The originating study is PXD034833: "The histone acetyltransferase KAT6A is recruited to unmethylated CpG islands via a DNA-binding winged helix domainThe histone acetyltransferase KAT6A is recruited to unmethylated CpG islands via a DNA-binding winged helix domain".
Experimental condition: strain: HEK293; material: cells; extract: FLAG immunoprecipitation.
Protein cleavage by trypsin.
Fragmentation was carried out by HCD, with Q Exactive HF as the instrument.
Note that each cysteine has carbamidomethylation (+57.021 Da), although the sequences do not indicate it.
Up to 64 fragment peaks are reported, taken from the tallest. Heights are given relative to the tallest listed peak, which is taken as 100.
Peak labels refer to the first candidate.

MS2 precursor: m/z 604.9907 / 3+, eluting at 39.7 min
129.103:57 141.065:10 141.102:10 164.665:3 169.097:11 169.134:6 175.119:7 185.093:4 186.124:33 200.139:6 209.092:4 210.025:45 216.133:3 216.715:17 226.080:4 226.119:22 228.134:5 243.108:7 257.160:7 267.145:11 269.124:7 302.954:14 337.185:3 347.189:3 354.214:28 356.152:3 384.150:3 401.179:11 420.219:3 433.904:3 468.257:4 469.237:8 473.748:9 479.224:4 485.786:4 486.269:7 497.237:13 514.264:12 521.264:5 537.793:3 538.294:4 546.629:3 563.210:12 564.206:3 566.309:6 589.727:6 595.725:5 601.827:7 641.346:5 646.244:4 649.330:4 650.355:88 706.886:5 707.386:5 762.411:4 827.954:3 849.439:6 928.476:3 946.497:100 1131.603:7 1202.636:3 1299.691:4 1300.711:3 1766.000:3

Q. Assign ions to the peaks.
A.
b2-H2O 141.065
internal PA-CO 141.102
internal PA 169.097
y1 175.119
internal PS 185.093
internal GK 186.124
internal NI-CO 200.139
internal PAG 226.119
internal NI 228.134
internal QN 243.108
internal AGK 257.160
b3-H2O 269.124
internal PAGK 354.214
b4-NH3 384.150
b4 401.179
y4 420.219
y9++ 473.748
a5 486.269
b5-NH3 497.237
b5 514.264
y5 521.264
y10++ 537.793
internal PAGKPS 538.294
y11++ 566.309
y12++ 601.827
y13-H2O++ 641.346
y6 649.330
y13++ 650.355
y14++ 706.886
y14++ iso1 707.386
y7 762.411
y16++ 827.954
y8 849.439
y9-H2O 928.476
y9 946.497
y11 1131.603
y12 1202.636
y13 1299.691

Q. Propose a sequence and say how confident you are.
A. GTQNIPAGKPSLQTSSAR
Est. probability: 99%